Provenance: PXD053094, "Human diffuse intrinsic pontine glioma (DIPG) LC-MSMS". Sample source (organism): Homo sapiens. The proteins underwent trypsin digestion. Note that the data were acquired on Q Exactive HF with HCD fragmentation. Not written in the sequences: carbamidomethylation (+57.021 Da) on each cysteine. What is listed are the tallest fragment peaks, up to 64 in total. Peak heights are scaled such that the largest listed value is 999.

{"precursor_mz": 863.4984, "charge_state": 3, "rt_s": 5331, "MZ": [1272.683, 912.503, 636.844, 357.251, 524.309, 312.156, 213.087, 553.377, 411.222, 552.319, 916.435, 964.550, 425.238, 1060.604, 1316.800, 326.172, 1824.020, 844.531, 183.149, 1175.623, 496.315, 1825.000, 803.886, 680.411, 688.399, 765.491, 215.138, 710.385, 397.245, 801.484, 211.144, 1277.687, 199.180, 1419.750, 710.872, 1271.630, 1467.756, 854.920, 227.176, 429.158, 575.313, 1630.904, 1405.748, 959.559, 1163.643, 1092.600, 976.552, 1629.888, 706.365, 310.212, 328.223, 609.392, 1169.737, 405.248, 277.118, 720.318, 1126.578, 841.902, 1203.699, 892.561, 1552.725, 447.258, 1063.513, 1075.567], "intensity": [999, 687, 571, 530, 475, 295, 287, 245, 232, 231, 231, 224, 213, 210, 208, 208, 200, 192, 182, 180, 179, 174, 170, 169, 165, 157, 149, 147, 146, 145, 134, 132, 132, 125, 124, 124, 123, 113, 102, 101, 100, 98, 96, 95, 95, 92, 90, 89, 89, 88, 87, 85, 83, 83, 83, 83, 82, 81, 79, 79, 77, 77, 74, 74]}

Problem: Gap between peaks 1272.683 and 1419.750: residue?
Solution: A difference of 147.067 is observed; it matches phenylalanine (F), residue mass 147.068.

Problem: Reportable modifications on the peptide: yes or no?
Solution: Negative.

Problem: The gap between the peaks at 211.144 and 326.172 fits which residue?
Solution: Delta = 115.028; match: aspartate (D) (residue mass 115.027).

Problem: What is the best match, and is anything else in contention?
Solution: LPDVVLKPPPLFPDTDYKPVPLK
Confidence in the match: 0.99

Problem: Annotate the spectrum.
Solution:
183.149  a2
211.144  b2
213.087  internal PD
310.212  internal VPL
312.156  internal PDV
326.172  b3
357.251  y3
397.245  a4
405.248  internal PPPL
411.222  internal PDVV
425.238  b4
496.315  a5
524.309  b5
552.319  internal PPPLF
553.377  y5
636.844  y11++
710.385  y12++
720.318  internal PDTDYK
765.491  b7
844.531  y7
912.503  y16++
959.559  y8
976.552  y17++
1060.604  y9
1169.737  b11
1175.623  y10
1272.683  y11
1316.800  b12
1419.750  y12
1629.888  y14
1630.904  y14 isotope
1824.020  y16

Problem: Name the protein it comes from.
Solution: DNA-directed RNA polymerase III subunit RPC7 (POLR3G, O15318), residues 27 to 49.

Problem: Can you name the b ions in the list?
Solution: b2, b3, b4, b5, b7, b11 and b12.

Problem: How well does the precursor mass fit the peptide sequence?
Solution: The theoretical m/z is 863.4961, which gives an error of +2.6 ppm.